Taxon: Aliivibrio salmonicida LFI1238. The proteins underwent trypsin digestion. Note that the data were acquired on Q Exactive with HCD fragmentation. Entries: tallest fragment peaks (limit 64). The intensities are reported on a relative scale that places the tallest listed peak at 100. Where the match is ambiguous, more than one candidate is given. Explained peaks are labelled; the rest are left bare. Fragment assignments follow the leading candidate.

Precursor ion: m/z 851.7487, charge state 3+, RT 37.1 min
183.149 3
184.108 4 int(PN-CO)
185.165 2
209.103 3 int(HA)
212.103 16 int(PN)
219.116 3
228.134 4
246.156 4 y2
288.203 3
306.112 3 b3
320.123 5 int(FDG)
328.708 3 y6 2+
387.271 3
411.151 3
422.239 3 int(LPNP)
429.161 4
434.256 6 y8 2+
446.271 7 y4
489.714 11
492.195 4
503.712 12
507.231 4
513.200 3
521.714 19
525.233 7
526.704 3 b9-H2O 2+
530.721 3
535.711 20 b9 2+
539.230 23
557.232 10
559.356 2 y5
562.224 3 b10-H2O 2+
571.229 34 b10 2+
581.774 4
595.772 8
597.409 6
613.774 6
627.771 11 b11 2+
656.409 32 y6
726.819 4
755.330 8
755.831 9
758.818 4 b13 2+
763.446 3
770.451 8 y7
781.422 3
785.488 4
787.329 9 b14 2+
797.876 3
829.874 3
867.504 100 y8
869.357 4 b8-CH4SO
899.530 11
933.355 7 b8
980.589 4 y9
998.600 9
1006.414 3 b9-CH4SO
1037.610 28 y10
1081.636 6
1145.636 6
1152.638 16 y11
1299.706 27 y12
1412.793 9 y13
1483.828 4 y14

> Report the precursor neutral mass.
2552.224 Da, where the mass equals 3 times (m/z − 1.00728).

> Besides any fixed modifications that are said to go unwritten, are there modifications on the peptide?
Yes. To report: oxidation on M3 and oxidation on M4.

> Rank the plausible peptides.
SAM[Oxidation]M[Oxidation]THNQHAIFDGLPNPLSIAR
Certainty: 99%

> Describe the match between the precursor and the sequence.
The theoretical value, m/z 851.7494, yields a relative error of -0.8 ppm.